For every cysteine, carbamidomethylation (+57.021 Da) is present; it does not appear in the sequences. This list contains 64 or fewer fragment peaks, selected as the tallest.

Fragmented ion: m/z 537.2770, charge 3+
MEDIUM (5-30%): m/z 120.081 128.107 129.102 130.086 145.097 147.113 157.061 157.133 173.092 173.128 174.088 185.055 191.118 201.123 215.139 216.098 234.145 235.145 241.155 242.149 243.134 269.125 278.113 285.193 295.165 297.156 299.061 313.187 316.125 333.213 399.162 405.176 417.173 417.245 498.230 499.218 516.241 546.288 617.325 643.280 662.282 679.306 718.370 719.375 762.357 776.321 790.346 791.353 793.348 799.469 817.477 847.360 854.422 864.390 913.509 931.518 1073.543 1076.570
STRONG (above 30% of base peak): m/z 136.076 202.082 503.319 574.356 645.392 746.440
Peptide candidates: {"SNNTVYNATAAGIVSK": 0.99}
Modifications: none
Calculated monoisotopic mass: 1608.8107 Da
Precursor mass error: -1.0 ppm
Intensity explained: 73%
Cleavages seen: 13 of 15
Source protein: Cytochrome f (petA, Q3C1I8)
Protein positions: 201-216
Neutral mass: 1608.809 Da
Stretches of unproven order: S1-N2, G12-I13
Assignments: 129.102 y1-H2O, 130.086 y1-NH3, 136.076 imm Y, 145.097 int(AT-CO), 147.113 y1, 173.092 int(AT), 173.128 int(TV-CO), 174.088 a2, 185.055 b2-NH3, 201.123 int(TV), 202.082 b2, 215.139 y4-NH3 2+, 216.098 int(NT), 234.145 y2, 242.149 int(AGI), 278.113 int(YN), 313.187 int(AAGI), 316.125 b3, 333.213 y3, 399.162 b4-H2O, 417.173 b4, 498.230 b5-H2O, 499.218 b5-NH3, 503.319 y5, 516.241 b5, 574.356 y6, 645.392 y7, 662.282 b6-NH3, 679.306 b6, 746.440 y8, 776.321 b7-NH3, 793.348 b7, 799.469 y9-H2O, 817.477 y9, 847.360 b8-NH3, 864.390 b8, 913.509 y10-H2O, 931.518 y10, 1076.570 y11-H2O

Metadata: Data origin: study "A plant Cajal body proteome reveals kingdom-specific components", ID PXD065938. The biological source of the sample is Nicotiana benthamiana. Sample conditions: material: leaf nuclear fractions and isolated Cajal bodies; extract: fluorescence-activated sorted nuclei and particles, crosslink reversed; method: label-free, Orbitrap Exploris 480, top20 HCD; pooled peak list. Proteolysis: trypsin. Where isotope peaks gave a fragment's charge, it was converted to its singly charged m/z.